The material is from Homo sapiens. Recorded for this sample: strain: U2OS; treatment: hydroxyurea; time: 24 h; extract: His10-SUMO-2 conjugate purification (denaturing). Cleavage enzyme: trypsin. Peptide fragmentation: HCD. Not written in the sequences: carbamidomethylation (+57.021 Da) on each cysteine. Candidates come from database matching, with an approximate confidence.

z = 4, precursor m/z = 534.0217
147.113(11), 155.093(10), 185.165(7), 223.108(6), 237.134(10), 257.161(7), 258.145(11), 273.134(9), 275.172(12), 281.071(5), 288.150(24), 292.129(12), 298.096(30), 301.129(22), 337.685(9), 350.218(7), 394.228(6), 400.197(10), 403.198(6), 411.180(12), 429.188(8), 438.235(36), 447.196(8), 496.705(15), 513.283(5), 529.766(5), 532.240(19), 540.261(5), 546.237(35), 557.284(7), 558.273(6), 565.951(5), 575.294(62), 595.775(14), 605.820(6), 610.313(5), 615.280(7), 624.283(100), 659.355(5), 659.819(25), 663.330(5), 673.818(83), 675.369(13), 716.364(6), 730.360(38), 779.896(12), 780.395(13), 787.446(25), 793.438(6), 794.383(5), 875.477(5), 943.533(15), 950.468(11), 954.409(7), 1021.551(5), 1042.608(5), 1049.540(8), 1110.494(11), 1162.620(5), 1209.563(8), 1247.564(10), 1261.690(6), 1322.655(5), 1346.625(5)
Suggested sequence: HCSYSNRSVVGVLVHYQK
Certainty: very high
Mods: only the fixed ones; Formula: C93H145N29O27S; Precursor error: -0.4 ppm; Matched intensity: 76%; Bonds covered: 12 of 17; Stretches of unproven order: H1-C2, S3-Y4, S5-S8
What each peak is: 147.113 -> y1; 275.172 -> y2; 438.235 -> y3; 575.294 -> y4; 288.150 -> y4^2; 337.685 -> y5^2; 787.446 -> y6; 394.228 -> y6^2; 943.533 -> y8; 1042.608 -> y9; 793.438 -> y14^2; 298.096 -> b2; 496.705 -> b8^2; 546.237 -> b9^2; 595.775 -> b10^2; 1247.564 -> b11; 624.283 -> b11^2; 1346.625 -> b12; 673.818 -> b12^2; 730.360 -> b13^2; 779.896 -> b14^2; 565.951 -> b15^3; 257.161 -> y2-H2O; 258.145 -> y2-NH3; 557.284 -> y4-H2O; 558.273 -> y4-NH3; 615.280 -> b11-H2O^2; 529.766 -> precursor-NH3^4; 237.134 -> int VH; 273.134 -> int HY-CO; 292.129 -> int YQ; 301.129 -> int HY; 350.218 -> int LVH; 400.197 -> int VHY; 429.188 -> int HYQ; 513.283 -> int LVHY; 780.395 -> b14^2+i